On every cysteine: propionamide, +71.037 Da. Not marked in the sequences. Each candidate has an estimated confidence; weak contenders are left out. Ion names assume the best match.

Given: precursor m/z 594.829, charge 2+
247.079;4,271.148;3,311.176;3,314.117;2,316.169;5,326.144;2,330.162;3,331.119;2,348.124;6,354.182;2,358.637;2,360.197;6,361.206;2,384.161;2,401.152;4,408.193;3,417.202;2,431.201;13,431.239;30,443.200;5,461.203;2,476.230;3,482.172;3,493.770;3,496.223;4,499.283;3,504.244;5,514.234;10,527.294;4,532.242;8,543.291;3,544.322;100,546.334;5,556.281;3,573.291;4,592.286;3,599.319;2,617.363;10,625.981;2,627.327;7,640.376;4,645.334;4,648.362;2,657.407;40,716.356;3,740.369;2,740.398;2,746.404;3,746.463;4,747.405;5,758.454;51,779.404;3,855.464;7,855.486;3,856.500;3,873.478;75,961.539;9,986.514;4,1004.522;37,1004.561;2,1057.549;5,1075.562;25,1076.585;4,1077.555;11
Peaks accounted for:
y5 544.322
y8 873.478
y7 758.454
y6 657.407
y9 1004.522
y4 431.239
y10 1075.562
b4 431.201
b5-H2O 514.234
b5 532.242
b6-H2O 627.327
y8-H2O 855.464
y3 360.197
int. MDT 348.124
y10-H2O 1057.549
b3 316.169
y9-H2O 986.514
y5-NH3 527.294
y6-NH3 640.376
b6 645.334
b7-H2O 740.398
Peptide matches: {"LAMDTILANAR": "almost certain"}
PTMs: none; Calculated mass: 1187.6332 Da; Intensity explained: 74%; Protein: Glucosamine-6-phosphate deaminase 1 (GNPDA1, P46926); Organism: Homo sapiens; Neutral mass: 1187.643 Da; Residues the ladder does not order: N9-R11

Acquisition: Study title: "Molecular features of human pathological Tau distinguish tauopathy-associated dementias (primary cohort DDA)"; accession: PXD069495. Sample organism: Homo sapiens. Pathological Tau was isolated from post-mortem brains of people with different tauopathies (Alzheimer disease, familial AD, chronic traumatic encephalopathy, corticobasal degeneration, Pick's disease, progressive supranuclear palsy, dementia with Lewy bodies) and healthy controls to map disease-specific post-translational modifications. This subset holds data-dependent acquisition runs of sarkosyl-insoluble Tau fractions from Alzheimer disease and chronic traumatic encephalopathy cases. Sample details: material: cerebral cortex; clinical group: Alzheimer disease; extract: sarkosyl-insoluble fraction. Proteins were digested with trypsin. Data acquired on timsTOF Pro.